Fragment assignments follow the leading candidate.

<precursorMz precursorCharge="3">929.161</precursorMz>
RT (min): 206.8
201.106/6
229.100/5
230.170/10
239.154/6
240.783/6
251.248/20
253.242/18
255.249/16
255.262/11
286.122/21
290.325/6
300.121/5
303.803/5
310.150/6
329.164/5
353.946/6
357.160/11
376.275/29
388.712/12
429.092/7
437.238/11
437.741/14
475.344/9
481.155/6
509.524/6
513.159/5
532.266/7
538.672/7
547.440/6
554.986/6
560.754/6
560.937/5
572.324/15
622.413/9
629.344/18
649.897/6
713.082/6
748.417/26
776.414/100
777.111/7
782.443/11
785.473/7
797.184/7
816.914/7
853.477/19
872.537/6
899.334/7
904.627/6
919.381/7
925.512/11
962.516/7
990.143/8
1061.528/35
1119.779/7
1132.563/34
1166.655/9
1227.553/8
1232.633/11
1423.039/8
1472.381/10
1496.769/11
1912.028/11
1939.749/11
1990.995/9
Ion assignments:
m/z 376.28: y1 +K[+229.1629]
m/z 475.34: y2 +V
m/z 622.41: y3 +F
m/z 782.44: y4 +C[+57.0215]
m/z 853.48: y5 +A
m/z 572.32: b4
m/z 629.34: b5 +G
m/z 776.41: b6 +F
m/z 1061.53: b9 +PMG
m/z 1132.56: b10 +A
m/z 748.42: a6
m/z 286.12: PMG internal
m/z 357.16: PMGA internal
m/z 230.17: tag ion
Plausible peptides:
1. [+229.1629]-GIGN[+0.9840]GFPMGAVVTTSEIAAC[+57.0215]FVK[+229.1629]: strong, 95%
PTMs: a TMT 6/10/11-plex tag on the N-terminus, deamidation on N4, carbamidomethylation on C20 and a TMT 6/10/11-plex tag on K23; Theoretical neutral mass: 2784.4596 Da; Bond coverage: 10 of 22; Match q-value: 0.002; Measured neutral mass: 2784.461 Da; Order not fixed by the main ion series: G1-N4, P7-G9, V11-A18

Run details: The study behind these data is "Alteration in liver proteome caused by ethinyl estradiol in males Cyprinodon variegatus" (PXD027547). The biological material was derived from Cyprinodon variegatus. Sample details: run type: fraction series; material: liver; sex: male; TMT mix: 5 ethinyl estradiol 100 ng/L pools and 5 solvent control (DMSO) pools; time: 7 days exposure. Proteins were proteolysed with trypsin. Instrument = LTQ Orbitrap Elite.